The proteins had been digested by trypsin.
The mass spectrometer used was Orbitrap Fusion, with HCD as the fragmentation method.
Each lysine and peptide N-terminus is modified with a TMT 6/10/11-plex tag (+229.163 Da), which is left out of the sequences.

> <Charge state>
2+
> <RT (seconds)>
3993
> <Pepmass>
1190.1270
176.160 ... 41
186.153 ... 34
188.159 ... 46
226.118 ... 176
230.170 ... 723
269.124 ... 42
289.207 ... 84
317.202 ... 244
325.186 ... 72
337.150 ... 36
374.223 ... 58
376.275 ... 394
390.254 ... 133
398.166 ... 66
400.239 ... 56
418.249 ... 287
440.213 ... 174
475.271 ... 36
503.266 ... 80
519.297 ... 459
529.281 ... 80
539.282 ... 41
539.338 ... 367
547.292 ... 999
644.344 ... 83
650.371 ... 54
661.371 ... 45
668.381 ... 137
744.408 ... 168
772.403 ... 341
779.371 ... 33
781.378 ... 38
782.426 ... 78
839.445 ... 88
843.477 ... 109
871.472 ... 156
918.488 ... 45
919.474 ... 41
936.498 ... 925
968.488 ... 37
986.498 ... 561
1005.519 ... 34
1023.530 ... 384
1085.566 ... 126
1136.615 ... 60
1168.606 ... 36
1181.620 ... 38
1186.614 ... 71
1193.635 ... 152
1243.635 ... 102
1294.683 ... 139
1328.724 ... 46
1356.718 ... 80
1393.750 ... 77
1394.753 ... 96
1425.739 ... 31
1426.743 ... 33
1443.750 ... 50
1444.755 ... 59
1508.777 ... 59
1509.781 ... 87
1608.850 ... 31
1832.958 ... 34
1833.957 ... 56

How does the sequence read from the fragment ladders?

At charge 2+, a precursor m/z of 1190.1270 gives a neutral mass of 2378.239 Da.

From the C-terminus, the y series, with water plus one proton (19.018) as its origin:
y1 376.275: +357.257 = K(+229.16)
y2 539.338: +163.063 = Y
y3 668.381: +129.043 = E
y4 782.426: +114.045 = N
y5 839.445: +57.019 = G
y6 936.498: +97.053 = P
y7 1023.530: +87.032 = S
y8 1136.615: +113.085 = L/I
y9 1193.635: +57.020 = G
y10 1294.683: +101.048 = T
y11 1393.750: +99.067 = V
y12 1508.777: +115.027 = D
y? 1832.958: +324.181 = a gap, left open
Last y ion to MH+: 546.29 = perhaps M + W, after taking off the terminal +229.16 (order unknown)

b ions, from the N-terminus, starting at a proton (1.007):
b1 317.202: +316.195 = S with the terminal +229.16
b2 418.249: +101.047 = T
b3 547.292: +129.043 = E
b4 644.344: +97.052 = P
b5 772.403: +128.059 = Q
b6 871.472: +99.069 = V
b7 986.498: +115.026 = D
b8 1085.566: +99.068 = V
b9 1186.614: +101.048 = T
b10 1243.635: +57.021 = G
b11 1356.718: +113.083 = L/I
b12 1443.750: +87.032 = S

The match is the peptide STEPQVDVTGLSPGNEYK. Its calculated mass is 2378.237 Da. These steps cannot tell L from I.

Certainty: 0.99
Identified fragments:
226.118	internal PQ
230.170	whole tag
269.124	internal PGN
289.207	a(1)
317.202	b(1)
325.186	internal PQV
376.275	y(1)
390.254	a(2)
398.166	internal PGNE
400.239	b(2)-H2O
418.249	b(2)
440.213	internal PQVD
519.297	a(3)
529.281	b(3)-H2O
539.282	internal PQVDV
539.338	y(2)
547.292	b(3)
644.344	b(4)
650.371	y(3)-H2O
668.381	y(3)
744.408	a(5)
772.403	b(5)
782.426	y(4)
839.445	y(5)
843.477	a(6)
871.472	b(6)
918.488	y(6)-H2O
919.474	y(6)-NH3
936.498	y(6)
968.488	b(7)-H2O
986.498	b(7)
1005.519	y(7)-H2O
1023.530	y(7)
1085.566	b(8)
1136.615	y(8)
1168.606	b(9)-H2O
1181.620	parent-NH3++
1186.614	b(9)
1193.635	y(9)
1243.635	b(10)
1294.683	y(10)
1328.724	a(11)
1356.718	b(11)
1393.750	y(11)
1394.753	y(11) isotope
1425.739	b(12)-H2O
1426.743	b(12)-H2O isotope
1443.750	b(12)
1444.755	b(12) isotope
1508.777	y(12)
1509.781	y(12) isotope
1832.958	y(15)
1833.957	y(15) isotope